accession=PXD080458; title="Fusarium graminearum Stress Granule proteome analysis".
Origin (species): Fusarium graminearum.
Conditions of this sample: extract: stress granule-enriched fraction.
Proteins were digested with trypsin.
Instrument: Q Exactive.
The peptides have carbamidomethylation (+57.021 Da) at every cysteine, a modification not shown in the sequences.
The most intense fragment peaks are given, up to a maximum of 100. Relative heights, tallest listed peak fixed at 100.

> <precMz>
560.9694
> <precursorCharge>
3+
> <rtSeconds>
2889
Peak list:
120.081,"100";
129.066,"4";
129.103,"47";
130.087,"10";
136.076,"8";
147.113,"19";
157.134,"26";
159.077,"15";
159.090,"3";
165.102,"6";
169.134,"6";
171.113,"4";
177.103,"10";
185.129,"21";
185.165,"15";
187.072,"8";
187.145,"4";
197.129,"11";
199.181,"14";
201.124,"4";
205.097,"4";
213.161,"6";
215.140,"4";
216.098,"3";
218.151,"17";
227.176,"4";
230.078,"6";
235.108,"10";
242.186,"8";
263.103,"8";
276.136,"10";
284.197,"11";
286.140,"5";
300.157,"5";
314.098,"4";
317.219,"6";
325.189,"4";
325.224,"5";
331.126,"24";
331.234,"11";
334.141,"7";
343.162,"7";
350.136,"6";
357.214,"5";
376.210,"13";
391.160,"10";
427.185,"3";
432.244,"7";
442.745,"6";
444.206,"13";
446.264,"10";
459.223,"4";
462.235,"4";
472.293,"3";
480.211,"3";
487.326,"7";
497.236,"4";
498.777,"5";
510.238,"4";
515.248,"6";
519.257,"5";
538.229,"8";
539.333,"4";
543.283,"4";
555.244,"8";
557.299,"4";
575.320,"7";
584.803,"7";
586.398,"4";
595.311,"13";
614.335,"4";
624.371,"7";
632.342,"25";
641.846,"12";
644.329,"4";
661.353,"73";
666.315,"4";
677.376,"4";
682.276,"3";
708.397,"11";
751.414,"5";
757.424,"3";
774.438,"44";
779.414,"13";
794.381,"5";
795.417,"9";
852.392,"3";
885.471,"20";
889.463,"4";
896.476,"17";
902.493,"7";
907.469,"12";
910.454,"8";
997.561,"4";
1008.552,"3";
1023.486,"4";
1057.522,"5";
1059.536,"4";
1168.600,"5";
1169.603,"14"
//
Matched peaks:
* 147.113 = y1+
* 218.151 = y2+
* 331.234 = y3+
* 446.264 = y4+
* 661.353 = y6+
* 774.438 = y7+
* 902.493 = y8+
* 242.186 = b2+
* 357.214 = b3+
* 575.320 = b5+
* 632.342 = b6+
* 779.414 = b7+
* 907.469 = b8+
* 129.103 = y1-H2O+
* 130.087 = y1-NH3+
* 201.124 = y2-NH3+
* 543.283 = y5-NH3+
* 644.329 = y6-NH3+
* 885.471 = y8-NH3+
* 442.745 = y8-H2O++
* 614.335 = b6-H2O+
* 889.463 = b8-H2O+
* 751.414 = a7+
* 129.066 = int(AG)
* 177.103 = int(GF-CO)
* 187.145 = int(IT-CO)
* 197.129 = int(IT-H2O)
* 205.097 = int(GF)
* 215.140 = int(IT)
* 216.098 = int(TN)
* 230.078 = int(ND)
* 235.108 = int(DF-CO)
* 263.103 = int(DF)
* 276.136 = int(FQ)
* 300.157 = int(DLA)
* 331.126 = int(TND)
* 334.141 = int(DFA)
* 343.162 = int(NDL)
* 391.160 = int(DFAG)
* 462.235 = int(KDFA)
* 120.081 = Imm-F
Candidate sequences:
  LKDFAGFQITNDLAK | confident
Modified residues: none; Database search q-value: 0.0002; Taxon: Gibberella zeae; Observed mass: 1679.886 Da; Order taken from the database: L1-K2, F4-A5, T10-N11
Further peaks fit a co-eluting peptide: AIVIIGDSEGHVGLGIK (3+), giving b2+ 185.129, b3+ 284.197, y3+ 317.219, y5+ 487.326, y6+ 586.398, y12+ 1168.600